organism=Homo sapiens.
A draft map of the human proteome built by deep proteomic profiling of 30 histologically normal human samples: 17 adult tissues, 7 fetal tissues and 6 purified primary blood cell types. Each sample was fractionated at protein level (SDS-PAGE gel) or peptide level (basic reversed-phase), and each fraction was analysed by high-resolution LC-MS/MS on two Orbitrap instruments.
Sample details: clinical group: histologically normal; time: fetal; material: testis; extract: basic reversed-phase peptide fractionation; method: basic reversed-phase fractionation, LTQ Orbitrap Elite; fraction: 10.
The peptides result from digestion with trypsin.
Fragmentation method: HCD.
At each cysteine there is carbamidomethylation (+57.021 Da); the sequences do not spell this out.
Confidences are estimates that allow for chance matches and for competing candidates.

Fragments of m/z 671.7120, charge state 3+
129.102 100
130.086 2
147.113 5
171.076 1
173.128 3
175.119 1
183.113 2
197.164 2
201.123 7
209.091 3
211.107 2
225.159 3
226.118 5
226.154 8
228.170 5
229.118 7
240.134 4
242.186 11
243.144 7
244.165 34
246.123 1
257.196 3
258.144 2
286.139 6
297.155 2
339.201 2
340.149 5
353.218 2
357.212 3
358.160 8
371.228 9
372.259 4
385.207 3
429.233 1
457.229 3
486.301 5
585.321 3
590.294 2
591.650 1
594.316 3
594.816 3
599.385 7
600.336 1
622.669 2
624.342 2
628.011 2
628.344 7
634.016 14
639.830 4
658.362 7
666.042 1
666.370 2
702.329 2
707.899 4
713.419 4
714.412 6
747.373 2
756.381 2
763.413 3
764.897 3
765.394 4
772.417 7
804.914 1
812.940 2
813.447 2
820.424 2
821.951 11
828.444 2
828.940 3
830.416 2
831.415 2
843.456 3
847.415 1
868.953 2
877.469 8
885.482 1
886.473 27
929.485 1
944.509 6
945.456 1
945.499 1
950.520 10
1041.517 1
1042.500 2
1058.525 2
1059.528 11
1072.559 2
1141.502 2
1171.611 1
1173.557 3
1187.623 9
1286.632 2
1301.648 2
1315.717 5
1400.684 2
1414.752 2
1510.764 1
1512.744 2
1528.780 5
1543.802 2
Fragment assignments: 129.102 y1-H2O, 244.165 y2, 886.473 y15^2, 634.016 y16^3, 242.186 b2, 1059.528 y9, 821.951 y14^2, 950.520 y16^2, 371.228 b3, 1187.623 y10, 358.160 int(EVE), 877.469 y15-H2O^2, 226.154 y2-H2O, 772.417 y13^2, 243.144 int(NK), 229.118 int(EV), 599.385 y5, 201.123 int(EV-CO), 658.362 y11^2, 944.509 y8, 714.412 y6, 147.113 y1, 228.170 int(VK), 486.301 y4, 1315.717 y11, 340.149 int(EVE-H2O), 240.134 int(KE-H2O), 707.899 y12^2, 372.259 y3, 763.413 y13-H2O^2, 257.196 int(KK), 594.816 y10^2 M+1, 357.212 int(KEV), 843.456 y7, 594.316 y10^2, 225.159 b2-NH3, 457.229 int(EVEV), 353.218 b3-H2O, 211.107 int(EV-H2O), 339.201 int(KEV-H2O), 258.144 int(KE), 1042.500 y9-NH3, 130.086 y1-NH3, 1041.517 y9-H2O, 885.482 b15^2
Possible peptides:
1. IKEVEVKKDTEDINKPK: 99%
Mods: none
Formula: C88H153N23O30
Monoisotopic mass: 2012.1154 Da
Matched intensity: 76%
Bond coverage: 16 of 16
Protein: Nucleolar complex protein 3 homolog (NOC3L, Q8WTT2)
Species: Homo sapiens